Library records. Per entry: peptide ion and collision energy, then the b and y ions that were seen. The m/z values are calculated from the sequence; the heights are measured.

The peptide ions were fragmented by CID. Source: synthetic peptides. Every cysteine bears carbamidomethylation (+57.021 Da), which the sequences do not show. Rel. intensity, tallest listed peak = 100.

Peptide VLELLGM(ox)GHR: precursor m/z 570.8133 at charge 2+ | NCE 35
175.119,16% y(1)+;
213.160,34% b(2)+;
287.132,1% y(5)++;
312.178,12% y(2)+;
342.202,52% b(3)+;
343.674,13% y(6)++;
369.199,26% y(3)+;
400.216,23% y(7)++;
455.286,95% b(4)+;
464.737,58% y(8)++;
483.758,11% b(9)++;
516.235,23% y(4)+;
521.279,64% y(9)++;
573.256,2% y(5)+;
625.392,8% b(6)+;
686.340,100% y(6)+;
772.427,12% b(7)+;
799.424,67% y(7)+;
829.449,5% b(8)+;
928.467,62% y(8)+;
966.508,20% b(9)+;
1041.551,2% y(9)+

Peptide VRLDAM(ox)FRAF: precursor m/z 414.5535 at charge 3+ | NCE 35
166.086,7% y(1)+;
185.134,1% b(3)++;
197.116,1% y(3)++;
237.123,3% y(2)+;
242.648,1% b(4)++;
256.177,2% b(2)+;
270.650,4% y(4)++;
278.166,2% b(5)++;
344.168,23% y(5)++;
351.684,52% b(6)++;
369.261,1% b(3)+;
379.686,18% y(6)++;
393.224,100% y(3)+;
425.218,2% b(7)++;
437.200,1% y(7)++;
484.288,14% b(4)+;
493.742,7% y(8)++;
503.269,10% b(8)++;
538.787,27% b(9)++;
540.293,66% y(4)+;
555.325,20% b(5)+;
571.792,3% y(9)++;
687.328,2% y(5)+;
702.360,3% b(6)+;
758.365,1% y(6)+;
849.429,1% b(7)+;
873.392,1% y(7)+

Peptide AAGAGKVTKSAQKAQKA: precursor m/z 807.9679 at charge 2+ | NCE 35
271.140,1% b(4)+;
328.162,3% b(5)+;
346.208,2% y(3)+;
392.737,1% b(9)++;
417.246,4% y(4)+;
456.257,6% b(6)+;
530.809,1% y(10)++;
545.341,5% y(5)+;
555.325,13% b(7)+;
580.343,1% y(11)++;
599.849,4% b(13)++;
635.367,5% b(14)++;
644.391,3% y(12)++;
656.373,9% b(8)+;
672.902,9% y(13)++;
673.399,9% y(6)+;
699.397,39% b(15)++;
708.420,5% y(14)++;
736.931,8% y(15)++;
744.436,5% y(7)+;
763.444,100% b(16)++;
772.449,11% y(16)++;
784.468,8% b(9)+;
831.468,12% y(8)+;
871.500,4% b(10)+;
942.537,5% b(11)+;
959.563,7% y(9)+;
1060.611,15% y(10)+;
1070.595,11% b(12)+;
1159.679,8% y(11)+;
1198.690,11% b(13)+;
1269.727,8% b(14)+;
1287.774,1% y(12)+;
1344.796,2% y(13)+;
1397.786,5% b(15)+

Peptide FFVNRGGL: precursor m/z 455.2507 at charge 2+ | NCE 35
132.102,1% y(1)+;
189.123,1% y(2)+;
246.145,1% y(3)+;
295.144,41% b(2)+;
308.182,2% y(6)++;
332.682,1% b(5)++;
361.193,1% b(6)++;
381.716,3% y(7)++;
389.703,3% b(7)++;
394.213,7% b(3)+;
402.246,3% y(4)+;
508.255,1% b(4)+;
516.289,29% y(5)+;
615.357,100% y(6)+;
664.357,4% b(5)+;
721.378,2% b(6)+;
762.426,6% y(7)+;
778.399,2% b(7)+